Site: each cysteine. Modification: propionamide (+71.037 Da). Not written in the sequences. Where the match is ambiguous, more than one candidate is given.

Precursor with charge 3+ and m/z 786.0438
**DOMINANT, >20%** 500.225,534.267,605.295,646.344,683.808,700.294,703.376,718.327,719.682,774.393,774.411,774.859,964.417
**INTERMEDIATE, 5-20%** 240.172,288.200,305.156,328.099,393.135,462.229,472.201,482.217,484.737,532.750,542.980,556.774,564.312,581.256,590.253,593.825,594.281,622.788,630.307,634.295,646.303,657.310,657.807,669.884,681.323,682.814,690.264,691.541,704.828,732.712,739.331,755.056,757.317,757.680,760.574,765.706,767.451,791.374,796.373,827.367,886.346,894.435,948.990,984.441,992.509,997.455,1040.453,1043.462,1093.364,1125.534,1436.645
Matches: {"KICALDDNVCM[+15.9949]AFAGLTADAR": "90%"}
Chemical formula: C98H162N28O33S3
Calculated mass: 2355.1021 Da
Share of listed intensity explained: 23%
Bonds covered: 6 of 20
Source protein: Proteasome subunit alpha type-7 (PSMA7, O14818)
Location: 61-81
Taxon: Homo sapiens
Order not shown by the fragments: K1-V9, C10-M11, L16-R21
What each peak is:
- y6, 646.344
- y12++, 657.310
- y12++ 13C, 657.807
- b11++, 682.814
- y7, 703.376
- b12++, 718.327
- y8, 774.411
- b14++, 827.367
- y10, 992.509

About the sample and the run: Sample species: Homo sapiens. Experimental condition: material: cerebral cortex; clinical group: Alzheimer disease; extract: sarkosyl-insoluble fraction. Proteolysis was carried out with trypsin. Data acquired on timsTOF Pro.